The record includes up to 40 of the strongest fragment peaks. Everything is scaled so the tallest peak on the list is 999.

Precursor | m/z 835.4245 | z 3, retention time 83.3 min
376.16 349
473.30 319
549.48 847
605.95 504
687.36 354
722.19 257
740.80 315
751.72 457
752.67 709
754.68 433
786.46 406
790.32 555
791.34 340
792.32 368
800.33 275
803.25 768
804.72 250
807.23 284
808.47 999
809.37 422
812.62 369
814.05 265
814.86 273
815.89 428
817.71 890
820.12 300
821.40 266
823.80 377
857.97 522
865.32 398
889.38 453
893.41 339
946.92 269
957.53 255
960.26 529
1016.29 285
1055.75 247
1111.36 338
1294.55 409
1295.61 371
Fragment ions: 549.48: b7^2+; 605.95: b8^2+; 687.36: b9^2+; 751.72: b10^2+; 790.32: y7; 791.34: y7 isotope; 800.33: b11-NH3^2+ or y14-NH3^2+; 808.47: y14^2+ or b11^2+; 857.97: b12^2+; 889.38: y8 or b5; 893.41: b13^2+; 957.53: b14^2+; 960.26: b6; 1294.55: y11; 1295.61: y11 isotope
Sequence: (tmt)-TWDQEAHIYELVAQTVSER
Estimated probability: 99%
Mods: a TMT 6/10/11-plex tag on the N-terminus; Chemical formula: C108[13C]4H171N28[15N]O36; Calculated monoisotopic mass: 2503.2546 Da; Precursor mass error: -1.2 ppm; Matched intensity: 43%; Bonds covered: 8 of 18; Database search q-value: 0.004; Specificity: one end was not made by the enzyme

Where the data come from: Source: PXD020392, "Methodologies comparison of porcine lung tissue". The sample material stems from Sus scrofa domesticus. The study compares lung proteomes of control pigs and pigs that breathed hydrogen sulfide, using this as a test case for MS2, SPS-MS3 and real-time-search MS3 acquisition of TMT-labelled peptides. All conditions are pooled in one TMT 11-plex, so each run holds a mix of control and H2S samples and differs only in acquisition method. Sample conditions: material: lung tissue; tmt mix: control and hydrogen sulfide inhalation lung samples; fraction: fraction 4. Cleaved with trypsin. The measurements used Orbitrap Fusion Lumos as the mass spectrometer and CID for fragmentation. Fragment tolerance: 0.5 m/z.